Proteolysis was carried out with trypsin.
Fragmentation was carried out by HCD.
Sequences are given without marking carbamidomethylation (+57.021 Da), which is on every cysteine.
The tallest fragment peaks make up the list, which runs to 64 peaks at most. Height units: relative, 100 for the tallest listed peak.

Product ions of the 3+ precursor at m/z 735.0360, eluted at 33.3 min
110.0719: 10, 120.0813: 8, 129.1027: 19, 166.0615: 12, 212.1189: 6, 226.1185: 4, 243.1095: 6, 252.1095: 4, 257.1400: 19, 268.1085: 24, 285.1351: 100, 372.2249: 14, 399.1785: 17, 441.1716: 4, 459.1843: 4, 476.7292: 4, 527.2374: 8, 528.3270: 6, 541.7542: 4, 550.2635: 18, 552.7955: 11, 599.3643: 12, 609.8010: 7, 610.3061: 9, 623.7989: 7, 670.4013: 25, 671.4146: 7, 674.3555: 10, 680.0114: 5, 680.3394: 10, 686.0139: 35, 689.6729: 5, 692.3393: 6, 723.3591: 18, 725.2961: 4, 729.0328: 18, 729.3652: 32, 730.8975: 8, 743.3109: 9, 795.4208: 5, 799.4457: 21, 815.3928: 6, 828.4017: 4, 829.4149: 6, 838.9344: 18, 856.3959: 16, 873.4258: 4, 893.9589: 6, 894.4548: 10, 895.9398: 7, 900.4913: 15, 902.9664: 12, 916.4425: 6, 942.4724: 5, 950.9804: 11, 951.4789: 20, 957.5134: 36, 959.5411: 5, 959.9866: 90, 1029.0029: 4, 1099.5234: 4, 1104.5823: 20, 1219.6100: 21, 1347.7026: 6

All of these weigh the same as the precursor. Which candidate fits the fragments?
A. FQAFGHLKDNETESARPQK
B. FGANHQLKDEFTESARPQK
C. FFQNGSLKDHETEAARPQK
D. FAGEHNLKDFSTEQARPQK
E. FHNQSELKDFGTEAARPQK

Candidate E: FHNQSELKDFGTEAARPQK.

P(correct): 0.99
Matched peaks: imm. H = 110.0719 | imm. F = 120.0813 | y1-H2O = 129.1027 | int(PQ) = 226.1185 | int(NQ) = 243.1095 | int(HN) = 252.1095 | a2 = 257.1400 | b2 = 285.1351 | y3 = 372.2249 | b3 = 399.1785 | int(NQSE) = 459.1843 | b4 = 527.2374 | y4 = 528.3270 | b9-NH3++ = 541.7542 | b9++ = 550.2635 | y10++ = 552.7955 | y5 = 599.3643 | y11++ = 610.3061 | b10++ = 623.7989 | y6 = 670.4013 | y12++ = 674.3555 | y18+++ = 686.0139 | b6-H2O = 725.2961 | prec-H2O+++ = 729.0328 | prec-NH3+++ = 729.3652 | y13++ = 730.8975 | b6 = 743.3109 | y14++ = 795.4208 | y7 = 799.4457 | a7 = 828.4017 | y15++ = 838.9344 | b7 = 856.3959 | y16-H2O++ = 893.9589 | y16-NH3++ = 894.4548 | y8 = 900.4913 | y16++ = 902.9664 | b16++ = 916.4425 | y17-H2O++ = 950.9804 | y17-NH3++ = 951.4789 | y9 = 957.5134 | y17++ = 959.9866 | b18++ = 1029.0029 | b9 = 1099.5234 | y10 = 1104.5823 | y11 = 1219.6100 | y12 = 1347.7026